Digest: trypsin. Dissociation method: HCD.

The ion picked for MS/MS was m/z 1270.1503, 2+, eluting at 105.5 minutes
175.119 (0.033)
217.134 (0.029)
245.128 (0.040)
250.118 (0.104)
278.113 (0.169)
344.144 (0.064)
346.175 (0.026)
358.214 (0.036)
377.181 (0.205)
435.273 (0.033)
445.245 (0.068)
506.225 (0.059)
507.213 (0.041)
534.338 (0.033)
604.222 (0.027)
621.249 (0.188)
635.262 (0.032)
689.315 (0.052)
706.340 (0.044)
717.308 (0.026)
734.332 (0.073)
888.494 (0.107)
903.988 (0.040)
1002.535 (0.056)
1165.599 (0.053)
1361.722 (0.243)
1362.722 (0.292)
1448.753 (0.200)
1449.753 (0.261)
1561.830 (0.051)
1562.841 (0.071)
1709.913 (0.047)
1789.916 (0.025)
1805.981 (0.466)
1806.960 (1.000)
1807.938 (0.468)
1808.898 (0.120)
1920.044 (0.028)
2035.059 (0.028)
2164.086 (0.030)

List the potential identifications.
NYVEDIPFLSPVYNPQEVFIR
How sure: 99%
Next best: none close

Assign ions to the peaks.
* 1362.722 = y11 isotope
* 1449.753 = y12 isotope
* 1361.722 = y11
* 377.181 = b3
* 1448.753 = y12
* 621.249 = b5
* 278.113 = b2
* 888.494 = y7
* 250.118 = a2
* 734.332 = b6
* 1562.841 = y13 isotope
* 445.245 = internal-PFLS
* 344.144 = internal-VED
* 506.225 = b4
* 1002.535 = y8
* 1165.599 = y9
* 1561.830 = y13
* 706.340 = a6
* 245.128 = internal-PF
* 358.214 = internal-IPF
* 534.338 = y4
* 175.119 = y1
* 435.273 = y3
* 217.134 = internal-PF-CO
* 604.222 = b5-NH3
* 717.308 = b6-NH3